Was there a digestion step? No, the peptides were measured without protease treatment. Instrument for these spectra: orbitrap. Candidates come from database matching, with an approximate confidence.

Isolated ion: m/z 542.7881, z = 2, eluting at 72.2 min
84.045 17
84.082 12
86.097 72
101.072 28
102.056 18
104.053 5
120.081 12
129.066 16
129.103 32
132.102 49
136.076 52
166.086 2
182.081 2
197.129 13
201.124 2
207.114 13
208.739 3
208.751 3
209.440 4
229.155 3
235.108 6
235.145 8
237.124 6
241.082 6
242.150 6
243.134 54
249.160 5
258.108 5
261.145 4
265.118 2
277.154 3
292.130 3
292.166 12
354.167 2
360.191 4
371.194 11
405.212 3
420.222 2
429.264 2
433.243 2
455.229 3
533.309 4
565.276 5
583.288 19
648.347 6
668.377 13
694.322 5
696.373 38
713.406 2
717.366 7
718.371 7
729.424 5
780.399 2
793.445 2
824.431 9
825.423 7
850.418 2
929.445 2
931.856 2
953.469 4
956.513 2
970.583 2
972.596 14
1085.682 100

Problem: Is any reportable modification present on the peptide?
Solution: No, nothing to report.

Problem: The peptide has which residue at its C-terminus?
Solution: L/I = leucine or isoleucine.

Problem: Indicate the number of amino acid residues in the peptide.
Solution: 9 residues.

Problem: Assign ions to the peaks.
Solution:
132.102	y_1 +L
261.145	y_2 +E
793.445	y_6
956.513	y_7 +Y
129.066	b_2 +GA
292.130	b_3 +Y
420.222	b_4 +K
583.288	b_5 +Y
696.373	b_6 +I
824.431	b_7 +Q
953.469	b_8 +E
243.134	y_2-H2O
371.194	y_3-H2O
565.276	b_5-H2O
101.072	a_2
668.377	a_6
207.114	internal-AY-CO
235.108	internal-AY
242.150	internal-IQ
249.160	internal-YI-CO
258.108	internal-QE
277.154	internal-YI
292.166	internal-YK
405.212	internal-YIQ
455.229	internal-YKY
533.309	internal-KYIQ
84.045	Imm-E-H2O
84.082	Imm-K-NH3
86.097	Imm-L/I
102.056	Imm-E
136.076	Imm-Y

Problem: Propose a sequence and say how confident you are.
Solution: GAYKYIQEL (confident, 99%)

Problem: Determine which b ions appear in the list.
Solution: b2, b3, b4, b5, b6, b7 and b8.

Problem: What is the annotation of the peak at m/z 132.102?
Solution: The peak at m/z 132.102 is y_1: the last residue (L), charge 1+.